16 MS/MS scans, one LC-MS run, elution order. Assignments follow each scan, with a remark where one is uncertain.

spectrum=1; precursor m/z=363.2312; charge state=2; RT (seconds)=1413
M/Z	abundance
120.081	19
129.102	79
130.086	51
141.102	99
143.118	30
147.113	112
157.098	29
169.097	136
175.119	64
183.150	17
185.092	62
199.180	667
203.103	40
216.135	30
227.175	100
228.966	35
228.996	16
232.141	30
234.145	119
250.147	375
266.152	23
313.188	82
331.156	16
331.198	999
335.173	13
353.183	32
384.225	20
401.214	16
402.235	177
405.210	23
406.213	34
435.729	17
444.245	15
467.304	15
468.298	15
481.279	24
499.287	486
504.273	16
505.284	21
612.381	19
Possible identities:
1. LLPAPSK - almost certain
Formula: C34H60N8O9
Theoretical neutral mass: 724.4483 Da
Explained intensity: 89%
Peak labels: 129.10 [y1-H2O], 130.09 [y1-NH3], 141.10 [PA-CO internal], 147.11 [y1], 157.10 [PS-CO internal], 169.10 [PA internal], 185.09 [PS internal], 199.18 [a2], 216.14 [y2-H2O], 227.18 [b2], 234.15 [y2], 250.15 [y5++], 266.15 [PAP internal], 313.19 [y3-H2O], 331.20 [y3], 353.18 [PAPS internal], 384.23 [y4-H2O], 402.24 [y4], 481.28 [y5-H2O], 499.29 [y5]

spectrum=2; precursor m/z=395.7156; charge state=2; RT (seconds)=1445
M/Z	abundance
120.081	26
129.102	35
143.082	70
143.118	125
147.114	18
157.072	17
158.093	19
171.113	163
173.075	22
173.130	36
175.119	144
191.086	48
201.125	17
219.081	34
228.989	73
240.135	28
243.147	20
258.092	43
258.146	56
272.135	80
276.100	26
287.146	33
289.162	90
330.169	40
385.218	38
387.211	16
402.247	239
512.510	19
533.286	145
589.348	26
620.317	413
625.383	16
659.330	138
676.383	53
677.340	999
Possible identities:
1. LGSMINR - highly likely
Formula: C32H59N11O10S
Theoretical neutral mass: 789.4167 Da
Explained intensity: 85%
Peak labels: 143.12 [a2], 158.09 [y1-NH3], 171.11 [b2], 175.12 [y1], 191.09 [SM-CO internal], 219.08 [SM internal], 240.14 [b3-H2O], 258.09 [GSM-H2O internal], 258.15 [b3], 272.14 [y2-NH3], 276.10 [GSM internal], 289.16 [y2], 330.17 [y6-H2O++], 385.22 [y3-NH3], 402.25 [y3], 533.29 [y4], 620.32 [y5], 659.33 [y6-H2O], 677.34 [y6]

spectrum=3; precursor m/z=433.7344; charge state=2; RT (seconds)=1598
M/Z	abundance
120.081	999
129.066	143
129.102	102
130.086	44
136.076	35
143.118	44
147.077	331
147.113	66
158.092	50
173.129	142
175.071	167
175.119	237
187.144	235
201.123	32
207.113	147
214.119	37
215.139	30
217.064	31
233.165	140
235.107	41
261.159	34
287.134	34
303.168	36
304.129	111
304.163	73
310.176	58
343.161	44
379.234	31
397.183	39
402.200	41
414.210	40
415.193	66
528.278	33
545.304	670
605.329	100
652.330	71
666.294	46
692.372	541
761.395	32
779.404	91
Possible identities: unidentified

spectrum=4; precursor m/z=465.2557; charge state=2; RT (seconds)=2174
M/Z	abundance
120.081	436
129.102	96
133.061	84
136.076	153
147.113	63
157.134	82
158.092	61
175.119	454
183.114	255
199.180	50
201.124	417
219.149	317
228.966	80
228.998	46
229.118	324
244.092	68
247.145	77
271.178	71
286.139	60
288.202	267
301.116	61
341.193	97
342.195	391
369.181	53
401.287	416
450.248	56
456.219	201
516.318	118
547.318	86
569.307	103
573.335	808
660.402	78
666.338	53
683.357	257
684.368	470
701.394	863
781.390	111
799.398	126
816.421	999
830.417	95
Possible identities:
1. LDQGDLLR - almost certain
Formula: C39H68N12O14
Theoretical neutral mass: 928.4978 Da
Explained intensity: 67%
Peak labels: 158.09 [y1-NH3], 175.12 [y1], 201.12 [a2], 229.12 [b2], 244.09 [DQ internal], 271.18 [y2-NH3], 286.14 [GDL internal], 288.20 [y2], 301.12 [DQG internal], 342.20 [y6-H2O++], 401.29 [y3], 516.32 [y4], 573.34 [y5], 684.37 [y6-NH3], 701.39 [y6], 799.40 [y7-NH3], 816.42 [y7]

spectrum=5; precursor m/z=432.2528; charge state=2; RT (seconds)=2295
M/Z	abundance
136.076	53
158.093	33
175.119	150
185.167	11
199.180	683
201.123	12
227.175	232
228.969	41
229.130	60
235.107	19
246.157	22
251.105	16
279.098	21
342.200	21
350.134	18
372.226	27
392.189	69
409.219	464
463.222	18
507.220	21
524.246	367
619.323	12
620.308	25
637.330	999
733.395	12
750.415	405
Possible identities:
1. ILIDYAR - almost certain
Formula: C40H66N10O11
Theoretical neutral mass: 862.4913 Da
Explained intensity: 97%
Peak labels: 136.08 [immonium Y], 158.09 [y1-NH3], 175.12 [y1], 199.18 [a2], 227.18 [b2], 229.13 [y2-NH3], 235.11 [YA internal], 246.16 [y2], 279.10 [DY internal], 342.20 [LID internal], 350.13 [DYA internal], 392.19 [y3-NH3], 409.22 [y3], 463.22 [IDYA internal], 507.22 [y4-NH3], 524.25 [y4], 619.32 [y5-H2O], 620.31 [y5-NH3], 637.33 [y5], 733.40 [y6-NH3], 750.42 [y6]

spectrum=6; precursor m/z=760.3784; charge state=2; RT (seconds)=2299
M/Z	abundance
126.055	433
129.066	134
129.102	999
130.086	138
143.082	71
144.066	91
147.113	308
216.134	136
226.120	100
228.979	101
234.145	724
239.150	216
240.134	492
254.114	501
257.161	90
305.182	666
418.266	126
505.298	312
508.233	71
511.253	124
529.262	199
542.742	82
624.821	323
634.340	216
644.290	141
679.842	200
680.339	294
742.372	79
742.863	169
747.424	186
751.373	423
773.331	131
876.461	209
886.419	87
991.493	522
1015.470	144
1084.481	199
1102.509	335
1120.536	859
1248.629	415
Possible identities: not identified

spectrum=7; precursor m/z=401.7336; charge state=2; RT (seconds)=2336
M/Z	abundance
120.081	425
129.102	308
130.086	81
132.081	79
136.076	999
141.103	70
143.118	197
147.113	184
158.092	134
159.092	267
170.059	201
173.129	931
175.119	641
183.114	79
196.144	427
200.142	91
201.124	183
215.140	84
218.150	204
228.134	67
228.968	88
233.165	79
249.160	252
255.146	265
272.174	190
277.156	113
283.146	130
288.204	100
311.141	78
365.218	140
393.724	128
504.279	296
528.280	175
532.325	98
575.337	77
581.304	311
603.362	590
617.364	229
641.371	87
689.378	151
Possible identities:
1. INVMGLR - about even
Peak labels: 158.09 [y1-NH3], 175.12 [y1], 200.14 [a2], 228.13 [b2], 288.20 [y2], 575.34 [y5], 689.38 [y6]

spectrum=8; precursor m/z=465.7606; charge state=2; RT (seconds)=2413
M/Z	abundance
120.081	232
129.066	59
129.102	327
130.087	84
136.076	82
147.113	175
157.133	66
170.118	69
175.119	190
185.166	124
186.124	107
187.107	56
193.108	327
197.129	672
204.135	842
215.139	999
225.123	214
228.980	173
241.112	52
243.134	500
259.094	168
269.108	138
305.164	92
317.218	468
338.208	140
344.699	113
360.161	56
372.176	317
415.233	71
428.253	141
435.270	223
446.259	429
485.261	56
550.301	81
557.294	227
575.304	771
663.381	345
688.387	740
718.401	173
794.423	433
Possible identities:
1. ELLEEIGK - highly likely
Formula: C41H71N9O15
Theoretical neutral mass: 929.5070 Da
Explained intensity: 65%
Peak labels: 129.10 [y1-H2O], 130.09 [y1-NH3], 147.11 [y1], 186.12 [y2-H2O], 187.11 [y2-NH3], 204.14 [y2], 215.14 [a2], 225.12 [b2-H2O], 243.13 [b2], 259.09 [EE internal], 317.22 [y3], 338.21 [b3-H2O], 344.70 [y6++], 372.18 [LEE internal], 428.25 [y4-H2O], 446.26 [y4], 485.26 [b4], 557.29 [y5-H2O], 575.30 [y5], 688.39 [y6]

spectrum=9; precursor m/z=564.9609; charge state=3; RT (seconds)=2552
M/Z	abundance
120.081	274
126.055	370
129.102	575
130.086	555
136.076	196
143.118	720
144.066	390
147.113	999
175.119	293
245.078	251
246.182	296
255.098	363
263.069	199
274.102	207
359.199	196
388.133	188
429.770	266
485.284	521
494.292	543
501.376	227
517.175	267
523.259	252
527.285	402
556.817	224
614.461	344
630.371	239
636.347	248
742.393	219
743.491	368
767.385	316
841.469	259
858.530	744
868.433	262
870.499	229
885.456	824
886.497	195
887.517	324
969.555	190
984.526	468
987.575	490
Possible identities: no reliable match

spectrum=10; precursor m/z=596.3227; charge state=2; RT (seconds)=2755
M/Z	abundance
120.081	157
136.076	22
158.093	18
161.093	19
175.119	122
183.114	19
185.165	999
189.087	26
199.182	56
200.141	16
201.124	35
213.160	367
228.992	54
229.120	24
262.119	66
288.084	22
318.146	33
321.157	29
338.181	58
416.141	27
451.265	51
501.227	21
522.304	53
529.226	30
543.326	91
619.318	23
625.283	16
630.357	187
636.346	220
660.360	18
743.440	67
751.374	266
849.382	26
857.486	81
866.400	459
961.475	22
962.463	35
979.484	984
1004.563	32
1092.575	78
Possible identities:
1. VILDDNALYR - almost certain
Formula: C53H86N14O17
Theoretical neutral mass: 1190.6295 Da
Explained intensity: 79%
Peak labels: 136.08 [immonium Y], 158.09 [y1-NH3], 175.12 [y1], 185.17 [a2], 201.12 [LD-CO internal], 213.16 [b2], 229.12 [LD internal], 321.16 [y2-NH3], 338.18 [y2], 416.14 [DDNA internal], 451.27 [y3], 522.30 [y4], 619.32 [y5-NH3], 636.35 [y5], 751.37 [y6], 849.38 [y7-NH3], 866.40 [y7], 961.48 [y8-H2O], 962.46 [y8-NH3], 979.48 [y8], 1092.58 [y9]

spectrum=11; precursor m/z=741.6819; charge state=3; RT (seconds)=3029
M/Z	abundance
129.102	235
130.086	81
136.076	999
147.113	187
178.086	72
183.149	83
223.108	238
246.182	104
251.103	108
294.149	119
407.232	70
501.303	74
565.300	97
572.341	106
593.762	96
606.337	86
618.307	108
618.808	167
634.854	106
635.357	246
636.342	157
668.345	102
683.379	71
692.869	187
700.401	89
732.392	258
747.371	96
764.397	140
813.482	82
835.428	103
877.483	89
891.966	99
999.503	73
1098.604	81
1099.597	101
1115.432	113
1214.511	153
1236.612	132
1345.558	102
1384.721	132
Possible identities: no confident match

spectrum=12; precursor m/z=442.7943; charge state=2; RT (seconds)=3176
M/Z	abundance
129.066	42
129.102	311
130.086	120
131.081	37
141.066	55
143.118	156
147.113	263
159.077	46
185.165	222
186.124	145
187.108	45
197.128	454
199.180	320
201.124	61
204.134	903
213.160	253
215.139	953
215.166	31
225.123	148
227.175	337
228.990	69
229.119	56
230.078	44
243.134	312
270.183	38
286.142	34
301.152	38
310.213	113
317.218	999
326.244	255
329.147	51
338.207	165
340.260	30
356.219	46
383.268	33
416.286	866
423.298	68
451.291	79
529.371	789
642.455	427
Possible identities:
1. ELIIVLGK - almost certain
Formula: C42H77N9O11
Theoretical neutral mass: 883.5743 Da
Explained intensity: 86%
Peak labels: 129.10 [y1-H2O], 130.09 [y1-NH3], 147.11 [y1], 185.17 [IV-CO internal], 186.12 [y2-H2O], 187.11 [y2-NH3], 199.18 [LI-CO internal], 204.13 [y2], 213.16 [IV internal], 215.14 [a2], 225.12 [b2-H2O], 227.18 [LI internal], 243.13 [b2], 270.18 [VLG internal], 317.22 [y3], 326.24 [IIV internal], 338.21 [b3-H2O], 340.26 [LII internal], 356.22 [b3], 383.27 [IVLG internal], 416.29 [y4], 451.29 [b4-H2O], 529.37 [y5], 642.46 [y6]

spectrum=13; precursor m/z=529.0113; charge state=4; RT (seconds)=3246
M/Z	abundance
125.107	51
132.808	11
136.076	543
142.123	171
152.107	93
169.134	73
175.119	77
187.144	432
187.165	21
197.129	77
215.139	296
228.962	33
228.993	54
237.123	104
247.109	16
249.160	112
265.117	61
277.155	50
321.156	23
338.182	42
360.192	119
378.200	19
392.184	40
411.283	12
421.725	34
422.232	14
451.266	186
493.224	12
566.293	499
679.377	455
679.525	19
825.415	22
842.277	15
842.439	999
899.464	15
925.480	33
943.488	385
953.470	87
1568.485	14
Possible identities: unidentified
Several fragments fit a peptide of similar m/z: LTYLDLYR (2+), giving 175.12 [y1], 215.14 [b2], 338.18 [y2], 378.20 [b3], 451.27 [y3], 566.29 [y4], 679.38 [y5], 842.44 [y6], 943.49 [y7]

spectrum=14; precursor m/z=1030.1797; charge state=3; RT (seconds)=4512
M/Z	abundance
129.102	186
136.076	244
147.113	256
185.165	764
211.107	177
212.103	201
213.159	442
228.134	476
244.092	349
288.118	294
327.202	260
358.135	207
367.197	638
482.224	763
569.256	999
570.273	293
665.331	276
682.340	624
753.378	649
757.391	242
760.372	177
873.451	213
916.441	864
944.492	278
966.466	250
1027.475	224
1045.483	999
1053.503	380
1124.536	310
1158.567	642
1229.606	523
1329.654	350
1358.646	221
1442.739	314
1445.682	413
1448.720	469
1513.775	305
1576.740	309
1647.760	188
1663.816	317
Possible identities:
1. VLNENPNHPGSLGIAMSEAIEYALSNGYK - highly likely
Formula: C135H210N36O45S
Theoretical neutral mass: 3087.4971 Da
Explained intensity: 33%
Peak labels: 129.10 [y1-H2O], 136.08 [immonium Y], 147.11 [y1], 185.17 [a2], 213.16 [b2], 288.12 [SEA internal], 327.20 [b3], 358.14 [NEN internal], 367.20 [y3], 665.33 [b13++], 757.39 [b15++], 966.47 [b19++], 1027.48 [y9-NH3], 1329.65 [b13], 1442.74 [b14], 1513.78 [b15]

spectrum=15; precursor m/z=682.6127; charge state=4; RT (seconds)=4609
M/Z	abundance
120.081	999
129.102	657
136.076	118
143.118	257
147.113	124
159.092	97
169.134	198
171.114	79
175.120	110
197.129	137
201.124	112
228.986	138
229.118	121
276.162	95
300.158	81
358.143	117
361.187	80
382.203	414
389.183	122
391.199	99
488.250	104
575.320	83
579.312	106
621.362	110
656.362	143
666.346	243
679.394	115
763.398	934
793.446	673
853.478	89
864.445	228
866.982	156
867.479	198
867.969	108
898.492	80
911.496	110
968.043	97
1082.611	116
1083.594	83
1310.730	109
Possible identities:
1. FRDLSLELGREVLGFMTPSGFVEK - highly likely
Formula: C124H195N31O36S
Theoretical neutral mass: 2726.4102 Da
Explained intensity: 67%
Peak labels: 120.08 [immonium F], 129.10 [y1-H2O], 143.12 [LG-CO internal], 147.11 [y1], 171.11 [LG internal], 201.12 [LS internal], 229.12 [DL internal], 300.16 [ELG internal], 382.20 [y7++], 389.18 [PSGF internal], 391.20 [SGFV internal], 488.25 [PSGFV internal], 579.31 [y5], 666.35 [y6], 763.40 [y7], 793.45 [b14++], 864.45 [y8]

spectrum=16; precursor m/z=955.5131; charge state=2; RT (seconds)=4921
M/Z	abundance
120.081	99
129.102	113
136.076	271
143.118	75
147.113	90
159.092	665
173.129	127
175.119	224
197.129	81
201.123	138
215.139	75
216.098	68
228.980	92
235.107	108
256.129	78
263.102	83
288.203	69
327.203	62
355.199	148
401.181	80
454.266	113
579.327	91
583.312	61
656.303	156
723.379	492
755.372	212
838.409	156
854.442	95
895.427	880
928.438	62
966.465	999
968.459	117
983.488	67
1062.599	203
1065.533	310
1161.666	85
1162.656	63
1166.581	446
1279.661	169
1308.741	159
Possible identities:
1. NTWSIFVGTNFELLLR - more likely than not
Peak labels: 120.08 [immonium F], 159.09 [immonium W], 175.12 [y1], 216.10 [b2], 288.20 [y2], 1062.60 [y9], 1161.67 [y10], 1308.74 [y11]

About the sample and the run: Sample conditions: organism: Metallosphaera javensis; material: whole cells; treatment: none (host monoculture). Digestion: trypsin. Tandem mass spectra were obtained on Orbitrap Exploris 480 by means of HCD fragmentation.